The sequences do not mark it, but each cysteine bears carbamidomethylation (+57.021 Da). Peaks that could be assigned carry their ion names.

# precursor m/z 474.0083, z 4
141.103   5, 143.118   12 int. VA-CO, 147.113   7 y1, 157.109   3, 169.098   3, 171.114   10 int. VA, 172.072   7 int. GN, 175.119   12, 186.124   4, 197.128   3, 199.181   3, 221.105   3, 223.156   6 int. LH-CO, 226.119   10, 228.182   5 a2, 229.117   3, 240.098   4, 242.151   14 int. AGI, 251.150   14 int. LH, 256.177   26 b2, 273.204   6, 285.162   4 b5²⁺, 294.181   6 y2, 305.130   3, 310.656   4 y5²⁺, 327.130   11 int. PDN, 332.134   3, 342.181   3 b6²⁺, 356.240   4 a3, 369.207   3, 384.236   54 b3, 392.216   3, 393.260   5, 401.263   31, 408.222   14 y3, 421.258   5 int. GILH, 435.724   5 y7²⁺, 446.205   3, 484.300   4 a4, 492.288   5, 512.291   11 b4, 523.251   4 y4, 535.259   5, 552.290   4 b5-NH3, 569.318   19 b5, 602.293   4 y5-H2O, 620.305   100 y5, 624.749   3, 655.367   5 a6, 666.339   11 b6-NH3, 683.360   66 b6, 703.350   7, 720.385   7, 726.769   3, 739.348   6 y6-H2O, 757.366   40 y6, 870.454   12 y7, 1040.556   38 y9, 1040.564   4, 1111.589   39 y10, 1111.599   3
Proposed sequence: RVQQGNVAGILHPDNFK [firm]
Share of listed intensity explained: 79%
Bond coverage: 14 of 16
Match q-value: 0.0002
Order not shown by the fragments: R1-V2, G9-I10

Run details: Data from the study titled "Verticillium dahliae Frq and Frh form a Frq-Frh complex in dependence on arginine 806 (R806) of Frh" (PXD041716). Organism of origin: Verticillium dahliae JR2. Sample conditions: strain: JR2; material: mycelium; medium: simulated xylem medium; time: 2 days; extract: GFP pull-down eluate. Digested with trypsin. MS used: Q Exactive HF. Fragments with a clear isotope pattern were recalculated as singly charged ions.